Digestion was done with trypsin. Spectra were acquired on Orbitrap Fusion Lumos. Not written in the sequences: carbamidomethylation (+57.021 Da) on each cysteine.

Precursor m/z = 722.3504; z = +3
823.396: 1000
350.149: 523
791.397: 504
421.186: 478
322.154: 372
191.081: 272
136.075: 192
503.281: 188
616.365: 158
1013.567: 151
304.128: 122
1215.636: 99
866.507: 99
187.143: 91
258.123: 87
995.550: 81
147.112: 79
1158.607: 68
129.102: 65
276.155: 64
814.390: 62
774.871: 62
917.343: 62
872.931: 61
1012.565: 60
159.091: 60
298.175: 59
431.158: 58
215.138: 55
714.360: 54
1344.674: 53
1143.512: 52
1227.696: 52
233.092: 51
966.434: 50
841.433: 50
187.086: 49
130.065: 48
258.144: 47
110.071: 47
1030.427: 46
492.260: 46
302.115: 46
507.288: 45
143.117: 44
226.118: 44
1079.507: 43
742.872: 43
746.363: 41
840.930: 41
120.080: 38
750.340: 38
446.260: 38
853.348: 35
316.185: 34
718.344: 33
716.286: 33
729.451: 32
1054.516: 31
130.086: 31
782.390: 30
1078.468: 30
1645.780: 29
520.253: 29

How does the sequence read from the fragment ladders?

The precursor ion at m/z 722.3504 carries charge 3+, so its neutral mass is 2164.029 Da.

Beginning at water plus a proton (19.018), read the y ions from the C-terminus:
y1 147.112: +128.094 = K
y2 276.155: +129.043 = E
y4 446.260: +170.105 = a mass that would fit A + V, or G + L/I
y5 503.281: +57.021 = G
y6 616.365: +113.084 = L/I
y7 729.451: +113.086 = L/I
y8 866.507: +137.056 = H
y9 995.550: +129.043 = E
y10 1158.607: +163.057 = Y
y11 1215.636: +57.029 = G
y12 1344.674: +129.038 = E
y 1645.780: +301.106 = a mass that would fit D + W
Whole peptide (MH+) minus the last y ion: 519.26 = an unresolved gap

b ladder as read from the N-terminus, with a proton (1.007) as the base:
b2 350.149: +349.142 = a mass that would fit W + Y
b3 421.186: +71.037 = A
b4 520.253: +99.067 = V

From these steps alone: <gap 349.142>AV<gap 301.106>EGYEHLLG<gap 170.105>EK. L stands for leucine or isoleucine, which have the same mass.

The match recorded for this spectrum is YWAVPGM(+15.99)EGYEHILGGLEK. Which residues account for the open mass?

YW accounts for the 349.142 gap (calc. 349.143).
PGM(+15.99) accounts for the 301.106 gap (calc. 301.110).
GL accounts for the 170.105 gap (calc. 170.106).
Peptide mass: 2164.030 Da (calculated).

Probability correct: 99%
Explained peaks: 110.07 -> imm. H; 129.10 -> y1-H2O; 130.09 -> y1-NH3; 136.08 -> imm. Y; 147.11 -> y1; 159.09 -> imm. W; 258.12 -> int. WA; 258.14 -> y2-H2O; 276.16 -> y2; 302.12 -> int. PGM(+15.99); 322.15 -> a2; 350.15 -> b2; 421.19 -> b3; 431.16 -> int. PGM(+15.99)E; 446.26 -> y4; 492.26 -> a4; 503.28 -> y5; 520.25 -> b4; 616.37 -> y6; 714.36 -> y13-CH4SO(2+); 729.45 -> y7; 742.87 -> y14-CH4SO(2+); 746.36 -> y13(2+); 774.87 -> y14(2+); 791.40 -> y15-CH4SO(2+); 814.39 -> y15-H2O(2+); 823.40 -> y15(2+); 840.93 -> y16-CH4SO(2+); 841.43 -> y16-CH4SO(2+) iso1; 866.51 -> y8; 872.93 -> y16(2+); 995.55 -> y9; 1158.61 -> y10; 1215.64 -> y11; 1344.67 -> y12; 1645.78 -> y15